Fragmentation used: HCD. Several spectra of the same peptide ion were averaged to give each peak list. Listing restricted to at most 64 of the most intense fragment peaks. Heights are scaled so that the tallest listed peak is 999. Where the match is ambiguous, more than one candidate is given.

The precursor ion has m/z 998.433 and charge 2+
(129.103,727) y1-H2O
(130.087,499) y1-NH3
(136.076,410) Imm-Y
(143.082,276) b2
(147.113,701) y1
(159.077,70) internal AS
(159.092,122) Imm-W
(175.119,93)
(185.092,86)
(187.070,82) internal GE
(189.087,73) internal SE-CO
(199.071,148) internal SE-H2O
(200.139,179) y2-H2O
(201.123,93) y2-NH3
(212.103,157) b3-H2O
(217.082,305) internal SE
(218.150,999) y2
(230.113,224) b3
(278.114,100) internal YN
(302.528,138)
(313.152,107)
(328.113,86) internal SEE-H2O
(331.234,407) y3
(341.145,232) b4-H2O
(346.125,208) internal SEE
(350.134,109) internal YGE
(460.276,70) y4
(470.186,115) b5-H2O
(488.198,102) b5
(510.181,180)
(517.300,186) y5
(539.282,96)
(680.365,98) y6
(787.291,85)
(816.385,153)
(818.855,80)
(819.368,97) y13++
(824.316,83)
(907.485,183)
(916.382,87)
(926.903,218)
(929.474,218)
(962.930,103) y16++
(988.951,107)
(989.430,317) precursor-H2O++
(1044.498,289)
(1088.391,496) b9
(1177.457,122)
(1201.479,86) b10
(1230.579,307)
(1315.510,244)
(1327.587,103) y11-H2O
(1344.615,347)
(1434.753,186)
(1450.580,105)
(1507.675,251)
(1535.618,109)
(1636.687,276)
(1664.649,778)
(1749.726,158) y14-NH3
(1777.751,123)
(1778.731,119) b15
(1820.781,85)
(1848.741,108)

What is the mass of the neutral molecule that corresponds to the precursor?
1994.851 Da [(m/z − 1.00728) × 2].

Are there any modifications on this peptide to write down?
Yes. On the peptide: a sodium ion in place of a proton on D9.

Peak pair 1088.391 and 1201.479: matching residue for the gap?
Taking the difference yields 113.088, in agreement with leucine or isoleucine (L/I), residue mass 113.084.

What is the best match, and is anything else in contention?
AASEEYNWDLDYGEIAK and a sodium ion in place of a proton (+21.982 Da), position not fixed by the fragments
Conf.: 99%

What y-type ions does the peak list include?
y1, y2, y3, y4, y5, y6, y13 and y16.

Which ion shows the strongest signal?
The ion observed at m/z 218.150 is y2. It represents the last 2 residues (AK), charge 1+.

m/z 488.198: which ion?
The peak at m/z 488.198 comes from b5, that is, the first 5 residues (AASEE), charge 1+.

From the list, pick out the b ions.
b2, b3, b5, b9, b10 and b15.